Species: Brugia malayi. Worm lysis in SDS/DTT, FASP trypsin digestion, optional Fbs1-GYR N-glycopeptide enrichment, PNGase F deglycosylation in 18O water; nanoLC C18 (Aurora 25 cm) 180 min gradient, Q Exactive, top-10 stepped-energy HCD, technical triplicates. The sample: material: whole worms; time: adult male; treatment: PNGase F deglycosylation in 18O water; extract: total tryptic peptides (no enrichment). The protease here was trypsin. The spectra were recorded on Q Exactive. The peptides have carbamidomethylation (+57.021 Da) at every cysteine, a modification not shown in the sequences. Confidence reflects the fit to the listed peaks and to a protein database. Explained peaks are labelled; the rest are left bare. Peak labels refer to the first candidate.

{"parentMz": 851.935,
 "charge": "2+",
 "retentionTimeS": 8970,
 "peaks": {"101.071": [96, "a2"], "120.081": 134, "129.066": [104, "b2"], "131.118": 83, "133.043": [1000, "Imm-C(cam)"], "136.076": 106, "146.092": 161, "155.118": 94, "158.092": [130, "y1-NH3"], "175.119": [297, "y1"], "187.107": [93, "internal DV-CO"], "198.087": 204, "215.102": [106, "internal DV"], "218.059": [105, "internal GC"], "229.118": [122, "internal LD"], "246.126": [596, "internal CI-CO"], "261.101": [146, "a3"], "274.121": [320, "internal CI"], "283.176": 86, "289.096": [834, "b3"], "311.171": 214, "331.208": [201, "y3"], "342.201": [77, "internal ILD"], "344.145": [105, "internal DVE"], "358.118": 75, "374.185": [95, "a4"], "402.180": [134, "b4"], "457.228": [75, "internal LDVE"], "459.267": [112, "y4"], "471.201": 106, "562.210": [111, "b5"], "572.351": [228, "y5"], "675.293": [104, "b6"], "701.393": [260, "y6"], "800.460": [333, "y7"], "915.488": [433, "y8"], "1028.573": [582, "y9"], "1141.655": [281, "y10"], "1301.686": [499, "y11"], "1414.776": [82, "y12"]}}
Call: AGCICILDVELQGVR
Match probability: 0.99
Chemical formula: C71H123N21O23S2 | Theoretical neutral mass: 1701.8542 Da | Explained intensity: 86% | Cleavages seen: 12 of 14 | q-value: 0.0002 | Source protein: guanylate kinase (Bma-guk-1, A0A7I4KJD2) | Protein positions: 102-116 | Protein's organism: Brugia malayi | Order taken from the database: A1-G2, G13-V14